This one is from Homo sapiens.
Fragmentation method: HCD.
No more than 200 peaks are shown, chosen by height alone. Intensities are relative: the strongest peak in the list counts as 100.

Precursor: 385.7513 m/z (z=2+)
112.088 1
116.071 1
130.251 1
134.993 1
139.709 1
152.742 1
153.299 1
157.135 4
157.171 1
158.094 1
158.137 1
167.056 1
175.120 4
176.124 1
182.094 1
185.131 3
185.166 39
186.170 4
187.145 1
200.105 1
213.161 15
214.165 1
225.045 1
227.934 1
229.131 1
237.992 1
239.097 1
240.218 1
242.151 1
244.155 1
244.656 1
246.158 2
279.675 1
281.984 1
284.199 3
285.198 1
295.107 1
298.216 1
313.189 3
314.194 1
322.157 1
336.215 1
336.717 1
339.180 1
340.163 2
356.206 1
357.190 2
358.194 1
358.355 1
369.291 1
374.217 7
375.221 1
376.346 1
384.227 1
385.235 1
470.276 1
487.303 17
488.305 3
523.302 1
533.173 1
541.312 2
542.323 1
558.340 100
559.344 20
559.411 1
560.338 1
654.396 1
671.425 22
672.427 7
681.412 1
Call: VLALQAR [favoured]; else VLAIQAR [outside chance]
Observed mass: 769.488 Da
Fragment matches for the first candidate:
imm R-NH3: 112.088
internal LA-CO: 157.135
y1-NH3: 158.094
internal LA-CO M+1: 158.137
y1: 175.120
y1 M+1: 176.124
internal LA: 185.131
a2: 185.166
a2 M+1: 186.170
internal QA: 200.105
b2: 213.161
b2 M+1: 214.165
y2-NH3: 229.131
internal LQ: 242.151
y4++: 244.155
y4++ M+1: 244.656
y2: 246.158
y5++: 279.675
b3: 284.199
internal LAL: 298.216
internal ALQ: 313.189
internal ALQ M+1: 314.194
y6++: 336.215
y6++ M+1: 336.717
y3-H2O: 356.206
y3-NH3: 357.190
y3-NH3 M+1: 358.194
y3: 374.217
y3 M+1: 375.221
internal ALQA: 384.227
y4-NH3: 470.276
y4: 487.303
y4 M+1: 488.305
y5-NH3: 541.312
y5: 558.340
y5 M+1: 559.344
y6-NH3: 654.396
y6: 671.425
y6 M+1: 672.427